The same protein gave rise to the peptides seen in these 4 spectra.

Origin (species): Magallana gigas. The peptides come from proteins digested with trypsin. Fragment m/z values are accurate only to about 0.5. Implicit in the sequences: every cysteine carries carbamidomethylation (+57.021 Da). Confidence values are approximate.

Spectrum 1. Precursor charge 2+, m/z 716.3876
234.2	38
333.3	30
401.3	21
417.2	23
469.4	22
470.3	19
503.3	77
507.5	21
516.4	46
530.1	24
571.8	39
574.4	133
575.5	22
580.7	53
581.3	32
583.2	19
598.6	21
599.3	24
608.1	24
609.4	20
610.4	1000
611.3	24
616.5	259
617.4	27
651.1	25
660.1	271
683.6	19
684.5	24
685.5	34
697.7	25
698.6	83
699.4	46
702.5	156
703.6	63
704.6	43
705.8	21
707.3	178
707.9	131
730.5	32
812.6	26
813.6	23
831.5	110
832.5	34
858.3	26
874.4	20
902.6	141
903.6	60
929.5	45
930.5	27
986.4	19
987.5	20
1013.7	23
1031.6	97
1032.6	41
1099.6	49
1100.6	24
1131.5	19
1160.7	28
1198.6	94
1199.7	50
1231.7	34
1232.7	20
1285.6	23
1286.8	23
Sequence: ISAEEAEKAGLVSK (prob. 99%)
Peak labels: {"y13 2+": 660.1, "y12 2+": 616.5, "precursor-H2O 2+": 707.3, "y7": 702.5, "y9": 902.6, "y6": 574.4, "y8": 831.5, "y10": 1031.6, "b12": 1198.6, "y5": 503.3, "y7 iso1": 703.6, "y9 iso1": 903.6, "b12 iso1": 1199.7, "b11": 1099.6, "y10 2+": 516.4, "b9": 929.5, "y10 iso1": 1032.6, "y2": 234.2, "y12": 1231.7, "y7-NH3": 685.5, "y8 iso1": 832.5, "b7": 730.5, "y3": 333.3, "y11": 1160.7, "b9 iso1": 930.5, "b8": 858.3, "b11 iso1": 1100.6, "b5": 530.1, "y7-H2O": 684.5, "b13 iso1": 1286.8, "b13": 1285.6, "y10-H2O": 1013.7, "y6 iso1": 575.5, "b4": 401.3, "y12 iso1": 1232.7, "b10": 986.4, "b6-H2O": 583.2}

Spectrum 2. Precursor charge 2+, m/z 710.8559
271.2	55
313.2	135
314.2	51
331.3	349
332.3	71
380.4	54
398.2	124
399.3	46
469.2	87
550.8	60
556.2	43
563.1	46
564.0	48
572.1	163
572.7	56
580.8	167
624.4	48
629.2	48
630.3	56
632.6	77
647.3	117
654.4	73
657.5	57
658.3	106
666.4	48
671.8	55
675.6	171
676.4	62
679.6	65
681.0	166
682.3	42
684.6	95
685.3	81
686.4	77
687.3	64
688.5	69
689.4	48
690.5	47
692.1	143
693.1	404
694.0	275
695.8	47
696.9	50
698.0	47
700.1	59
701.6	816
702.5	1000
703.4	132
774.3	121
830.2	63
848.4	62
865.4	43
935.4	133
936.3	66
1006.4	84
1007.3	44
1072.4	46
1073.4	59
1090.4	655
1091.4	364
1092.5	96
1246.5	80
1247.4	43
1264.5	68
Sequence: LFHASFASNDRR (prob. 99%)
Peak labels: {"precursor-H2O 2+": 701.6, "b10": 1090.4, "b10 iso1": 1091.4, "y2": 331.3, "y10 2+": 580.8, "y2-H2O": 313.2, "y8-NH3": 935.4, "b6": 703.4, "b3": 398.2, "b7": 774.3, "y5": 647.3, "b4": 469.2, "y9-NH3": 1006.4, "b6-H2O": 685.3, "b11": 1246.5, "y11 2+": 654.4, "y8-NH3 iso1": 936.3, "y7-NH3": 848.4, "b10-NH3": 1073.4, "y5-NH3": 630.3, "y5-H2O": 629.2, "b3 iso1": 399.3, "b10-H2O": 1072.4, "y9-NH3 iso1": 1007.3, "y7": 865.4, "b5": 556.2, "b11 iso1": 1247.4}

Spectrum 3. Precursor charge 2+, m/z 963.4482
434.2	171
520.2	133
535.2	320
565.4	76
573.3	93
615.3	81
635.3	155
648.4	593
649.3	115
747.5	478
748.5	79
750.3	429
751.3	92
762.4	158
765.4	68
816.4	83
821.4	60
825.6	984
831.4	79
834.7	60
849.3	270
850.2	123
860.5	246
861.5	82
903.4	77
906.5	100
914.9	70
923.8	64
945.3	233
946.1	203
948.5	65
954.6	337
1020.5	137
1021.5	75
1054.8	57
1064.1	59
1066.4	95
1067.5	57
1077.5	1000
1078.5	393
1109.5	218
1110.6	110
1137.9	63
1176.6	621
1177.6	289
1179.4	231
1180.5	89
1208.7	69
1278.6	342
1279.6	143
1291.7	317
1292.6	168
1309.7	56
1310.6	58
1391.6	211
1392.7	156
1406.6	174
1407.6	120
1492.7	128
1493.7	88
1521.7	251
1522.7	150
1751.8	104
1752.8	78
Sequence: FEKDDDVGCIVLTGSDR (prob. 99%)
Peak labels: {"y10": 1077.5, "y15 2+": 825.6, "y11": 1176.6, "y6": 648.4, "y7": 747.5, "b6": 750.3, "y10 iso1": 1078.5, "b11": 1278.6, "precursor-H2O 2+": 954.6, "y5": 535.2, "y12": 1291.7, "y11 iso1": 1177.6, "b7": 849.3, "y14": 1521.7, "y8": 860.5, "b10": 1179.4, "b12": 1391.6, "y13": 1406.6, "y4": 434.2, "y12 iso1": 1292.6, "b12 iso1": 1392.7, "b5": 635.3, "y14 iso1": 1522.7, "b11 iso1": 1279.6, "y9": 1020.5, "b4": 520.2, "b13": 1492.7, "b7 iso1": 850.2, "y13 iso1": 1407.6, "y6 iso1": 649.3, "b16": 1751.8, "b8": 906.5, "b9": 1066.4, "b6 iso1": 751.3, "b10 iso1": 1180.5, "b13 iso1": 1493.7, "y15-H2O 2+": 816.4, "y8 iso1": 861.5, "b7-H2O": 831.4, "y7 iso1": 748.5, "b16 iso1": 1752.8, "y9 iso1": 1021.5, "a7": 821.4, "b9 iso1": 1067.5}

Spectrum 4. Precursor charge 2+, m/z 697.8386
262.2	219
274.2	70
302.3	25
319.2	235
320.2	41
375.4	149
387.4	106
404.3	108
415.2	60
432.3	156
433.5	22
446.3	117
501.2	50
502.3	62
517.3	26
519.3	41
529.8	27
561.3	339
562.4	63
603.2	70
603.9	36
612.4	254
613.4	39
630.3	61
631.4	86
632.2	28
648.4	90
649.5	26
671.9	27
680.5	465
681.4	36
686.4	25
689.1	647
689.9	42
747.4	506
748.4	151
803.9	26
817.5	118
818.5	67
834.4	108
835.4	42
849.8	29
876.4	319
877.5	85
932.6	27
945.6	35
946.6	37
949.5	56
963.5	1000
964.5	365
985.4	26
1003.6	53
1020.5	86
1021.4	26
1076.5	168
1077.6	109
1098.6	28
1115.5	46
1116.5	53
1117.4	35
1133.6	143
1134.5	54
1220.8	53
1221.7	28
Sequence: GNFLSEWDALSR (prob. 99%)
Peak labels: {"y8": 963.5, "precursor-H2O 2+": 689.1, "y6": 747.4, "y8 iso1": 964.5, "y5": 561.3, "y7": 876.4, "y10 2+": 612.4, "b3": 319.2, "y2": 262.2, "y9": 1076.5, "b4": 432.3, "y6 iso1": 748.4, "y3": 375.4, "b10": 1133.6, "b7-NH3": 817.5, "y4": 446.3, "y9 iso1": 1077.6, "a4": 404.3, "b7": 834.4, "b6": 648.4, "b6-NH3": 631.4, "b9": 1020.5, "y7 iso1": 877.5, "b7-NH3 iso1": 818.5, "y5 iso1": 562.4, "b5-NH3": 502.3, "b6-H2O": 630.3, "b4-NH3": 415.2, "b8": 949.5, "b10 iso1": 1134.5, "b9-NH3": 1003.6, "b10-NH3": 1116.5, "b11": 1220.8, "b5-H2O": 501.2, "b10-H2O": 1115.5, "b7 iso1": 835.4, "b5": 519.3, "b10-NH3 iso1": 1117.4, "b6-NH3 iso1": 632.2, "b11 iso1": 1221.7, "b6 iso1": 649.5, "b9 iso1": 1021.4, "b3-NH3": 302.3, "b4 iso1": 433.5}

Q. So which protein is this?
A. Enoyl-CoA hydratase, mitochondrial (A0A8W8ICD2).

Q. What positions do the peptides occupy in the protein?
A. FEKDDDVGCIVLTGSDR (82-98), GNFLSEWDALSR (120-131), ISAEEAEKAGLVSK (204-217), LFHASFASNDRR (268-279).

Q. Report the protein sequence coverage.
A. 55 of 296 residues; coverage 19%.